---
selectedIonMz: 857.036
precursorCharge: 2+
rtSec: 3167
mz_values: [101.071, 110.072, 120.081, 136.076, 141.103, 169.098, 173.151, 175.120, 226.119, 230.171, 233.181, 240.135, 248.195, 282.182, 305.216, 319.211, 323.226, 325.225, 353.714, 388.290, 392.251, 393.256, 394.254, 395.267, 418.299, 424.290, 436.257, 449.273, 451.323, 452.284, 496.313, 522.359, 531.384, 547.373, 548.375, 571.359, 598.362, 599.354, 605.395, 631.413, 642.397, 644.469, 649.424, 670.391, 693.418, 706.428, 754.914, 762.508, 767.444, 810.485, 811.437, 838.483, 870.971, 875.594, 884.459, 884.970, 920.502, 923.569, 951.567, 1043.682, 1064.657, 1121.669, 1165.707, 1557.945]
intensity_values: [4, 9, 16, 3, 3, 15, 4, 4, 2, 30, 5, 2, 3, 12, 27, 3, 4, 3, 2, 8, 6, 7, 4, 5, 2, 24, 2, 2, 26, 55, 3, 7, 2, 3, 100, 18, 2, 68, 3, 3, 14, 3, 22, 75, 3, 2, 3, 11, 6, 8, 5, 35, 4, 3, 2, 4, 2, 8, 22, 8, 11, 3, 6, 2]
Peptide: (+304.21)-FFAPAILTPK(+304.21)
Match confidence: 99%
Modified residues: a TMTpro tag on the N-terminus and a TMTpro tag on K10
Elemental formula: C72[13C]14H135N13[15N]4O18
Cleavages seen: 9 of 9
Protein's organism: Mus musculus
Precursor neutral mass: 1712.057 Da
Peak annotations: 548.375 [y_2], 670.391 [b_3], 599.354 [b_2], 452.284 [b_1], 838.483 [b_5], 305.216 [tag ion], 451.323 [y_1], 424.290 [a_1], 649.424 [y_3], 951.567 [b_6], 571.359 [a_2], 120.081 [immonium F], 169.098 [int AP], 642.397 [a_3], 282.182 [int PAI], 762.508 [y_4], 1064.657 [b_7], 1043.682 [y_7], 923.569 [a_6], 810.485 [a_5], 767.444 [b_4], 1165.707 [b_8], 395.267 [int PAIL], 631.413 [y_3-H2O], 496.313 [int PAILT], 875.594 [y_5], 141.103 [int AP-CO], 240.135 [int APA]

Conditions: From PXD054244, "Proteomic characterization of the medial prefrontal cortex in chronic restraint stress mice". The sample originates from Mus musculus. The sample: material: medial prefrontal cortex. Proteolysis: trypsin. Run on Orbitrap Fusion Lumos.